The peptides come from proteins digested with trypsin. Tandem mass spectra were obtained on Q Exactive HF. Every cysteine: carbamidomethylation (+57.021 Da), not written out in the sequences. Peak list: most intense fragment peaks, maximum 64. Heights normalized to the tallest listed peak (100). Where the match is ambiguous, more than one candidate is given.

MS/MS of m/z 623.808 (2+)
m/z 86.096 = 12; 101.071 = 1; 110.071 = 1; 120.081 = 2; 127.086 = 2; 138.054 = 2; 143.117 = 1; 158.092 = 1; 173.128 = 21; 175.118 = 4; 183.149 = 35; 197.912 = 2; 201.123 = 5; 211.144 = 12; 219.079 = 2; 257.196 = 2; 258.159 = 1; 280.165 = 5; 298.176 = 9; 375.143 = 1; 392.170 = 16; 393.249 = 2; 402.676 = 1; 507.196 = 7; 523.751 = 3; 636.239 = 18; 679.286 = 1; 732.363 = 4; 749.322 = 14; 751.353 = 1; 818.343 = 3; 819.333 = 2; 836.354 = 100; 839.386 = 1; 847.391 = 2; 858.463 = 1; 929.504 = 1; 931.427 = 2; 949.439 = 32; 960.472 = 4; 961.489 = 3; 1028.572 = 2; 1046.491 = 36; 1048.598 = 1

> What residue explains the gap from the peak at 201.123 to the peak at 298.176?
A difference of 97.053 is observed; it matches proline (P), residue mass 97.053.

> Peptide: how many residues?
A total of 11 residues.

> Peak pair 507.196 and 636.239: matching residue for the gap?
Subtraction gives 129.043, which matches the residue mass of glutamate (E) (129.043).

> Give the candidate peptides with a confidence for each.
SIPLSIEDCGR, 99%

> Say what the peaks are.
175.118	y(1)
392.170	y(3)
507.196	y(4)
636.239	y(5)
749.322	y(6)
836.354	y(7)
949.439	y(8)
1046.491	y(9)
523.751	y(9)^2
201.123	b(2)
298.176	b(3)
158.092	y(1)-NH3
375.143	y(3)-NH3
818.343	y(7)-H2O
819.333	y(7)-NH3
931.427	y(8)-H2O
280.165	b(3)-H2O
393.249	b(4)-H2O
173.128	a(2)
183.149	int IP-CO
211.144	int IP
86.096	immonium L/I

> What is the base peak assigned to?
What appears at m/z 836.354 is y(7), namely the last 7 residues (SIEDCGR), charge 1+.

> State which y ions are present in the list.
y1, y3, y4, y5, y6, y7, y8 and y9.

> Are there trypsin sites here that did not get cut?
Missed sites: 0.